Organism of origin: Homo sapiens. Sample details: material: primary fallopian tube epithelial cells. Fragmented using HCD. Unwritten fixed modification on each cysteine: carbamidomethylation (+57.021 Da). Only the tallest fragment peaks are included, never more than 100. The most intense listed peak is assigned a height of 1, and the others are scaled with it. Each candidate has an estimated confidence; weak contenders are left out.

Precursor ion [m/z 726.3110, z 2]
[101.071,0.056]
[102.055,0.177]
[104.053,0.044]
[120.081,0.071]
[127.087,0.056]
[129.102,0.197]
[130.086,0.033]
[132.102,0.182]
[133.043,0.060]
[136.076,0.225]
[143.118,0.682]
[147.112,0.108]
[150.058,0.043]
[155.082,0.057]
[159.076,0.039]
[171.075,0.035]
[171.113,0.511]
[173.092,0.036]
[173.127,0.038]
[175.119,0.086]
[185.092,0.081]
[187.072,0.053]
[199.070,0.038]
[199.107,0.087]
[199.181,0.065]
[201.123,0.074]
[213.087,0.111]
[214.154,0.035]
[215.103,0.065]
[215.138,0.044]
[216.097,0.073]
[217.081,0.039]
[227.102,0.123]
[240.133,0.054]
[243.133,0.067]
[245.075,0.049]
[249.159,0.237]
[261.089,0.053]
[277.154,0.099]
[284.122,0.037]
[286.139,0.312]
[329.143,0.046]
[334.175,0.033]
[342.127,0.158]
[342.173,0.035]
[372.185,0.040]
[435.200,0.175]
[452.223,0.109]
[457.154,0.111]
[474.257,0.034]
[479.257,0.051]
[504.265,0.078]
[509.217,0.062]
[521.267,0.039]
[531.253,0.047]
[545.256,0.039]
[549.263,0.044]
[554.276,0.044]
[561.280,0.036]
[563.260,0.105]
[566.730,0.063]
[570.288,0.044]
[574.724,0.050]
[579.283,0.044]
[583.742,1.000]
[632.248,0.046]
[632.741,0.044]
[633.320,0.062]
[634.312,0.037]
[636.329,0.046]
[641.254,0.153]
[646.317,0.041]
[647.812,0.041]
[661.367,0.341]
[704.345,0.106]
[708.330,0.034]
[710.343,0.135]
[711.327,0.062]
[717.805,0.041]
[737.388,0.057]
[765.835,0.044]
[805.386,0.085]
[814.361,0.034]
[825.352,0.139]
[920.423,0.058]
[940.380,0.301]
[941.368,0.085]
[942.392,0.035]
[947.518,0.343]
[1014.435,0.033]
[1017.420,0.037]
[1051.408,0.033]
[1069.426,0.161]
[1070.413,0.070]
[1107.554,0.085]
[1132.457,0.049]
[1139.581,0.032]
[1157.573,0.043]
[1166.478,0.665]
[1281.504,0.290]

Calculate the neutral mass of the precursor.
In daltons, 1450.607, from (m/z − 1.00728) × 2.

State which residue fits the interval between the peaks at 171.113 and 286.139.
Delta = 115.026; match: aspartate (D) (residue mass 115.027).

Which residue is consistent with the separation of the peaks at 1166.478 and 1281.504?
The gap amounts to 115.026; the matching residue is aspartate (D) at residue mass 115.027.

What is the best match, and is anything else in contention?
AVDPEDDFQREM, high

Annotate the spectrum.
ion	m/z
Q immonium	101.071
E immonium	102.055
M immonium	104.053
F immonium	120.081
a2	143.118
y1	150.058
b2	171.113
int DP-CO	185.092
int PE-CO	199.107
int DP	213.087
int VD	215.103
int ED-CO	217.081
int PE	227.102
int ED	245.075
y2-H2O	261.089
b3	286.139
int DPE	342.127
y3	435.200
int DPED	457.154
int FQRE	561.280
y4	563.260
y9++	583.742
y10-H2O++	632.248
y10-NH3++	632.741
y10++	641.254
y6	825.352
y7	940.380
b9	1017.420
y8-H2O	1051.408
y8	1069.426
y9	1166.478
y10	1281.504

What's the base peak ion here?
The identity of the m/z 583.742 peak is y9++: the last 9 residues (PEDDFQREM), charge 2+.